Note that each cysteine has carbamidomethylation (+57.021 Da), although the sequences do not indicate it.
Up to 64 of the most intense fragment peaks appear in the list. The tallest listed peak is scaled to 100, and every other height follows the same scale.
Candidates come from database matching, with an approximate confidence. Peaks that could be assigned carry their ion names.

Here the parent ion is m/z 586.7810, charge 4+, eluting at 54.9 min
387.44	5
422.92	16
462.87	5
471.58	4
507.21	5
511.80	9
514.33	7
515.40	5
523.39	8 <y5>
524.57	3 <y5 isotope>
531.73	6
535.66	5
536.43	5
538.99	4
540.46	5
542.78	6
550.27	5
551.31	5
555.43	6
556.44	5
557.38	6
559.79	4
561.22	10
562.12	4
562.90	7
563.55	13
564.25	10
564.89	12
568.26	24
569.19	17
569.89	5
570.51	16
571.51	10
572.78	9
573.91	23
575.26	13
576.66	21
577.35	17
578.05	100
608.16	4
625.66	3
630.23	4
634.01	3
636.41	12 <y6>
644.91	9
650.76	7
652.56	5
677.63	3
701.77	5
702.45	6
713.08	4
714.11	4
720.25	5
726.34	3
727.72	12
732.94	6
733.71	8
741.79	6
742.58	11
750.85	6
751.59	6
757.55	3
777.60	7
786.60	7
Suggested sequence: GEDHHHTQVDQSEAHIAGLEK(+6.02)
Certainty: very high
PTMs: a heavy SILAC label on K21
Chemical formula: C91[13C]6H148N32O36
Explained intensity: 4%
Cleavages seen: 2 of 20
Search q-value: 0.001
Taxon: Saccharomyces cerevisiae
Neutral mass: 2343.095 Da

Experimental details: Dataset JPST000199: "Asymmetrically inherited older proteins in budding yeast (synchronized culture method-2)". Organism: Saccharomyces cerevisiae. Sample conditions: run type: fraction series; material: daughter cells; time: one synchronized cell cycle from virgin G1 cells; fraction: 8. The protease used was trypsin. Analysis was carried out on LTQ Orbitrap. Fragment m/z values are accurate only to about 0.5.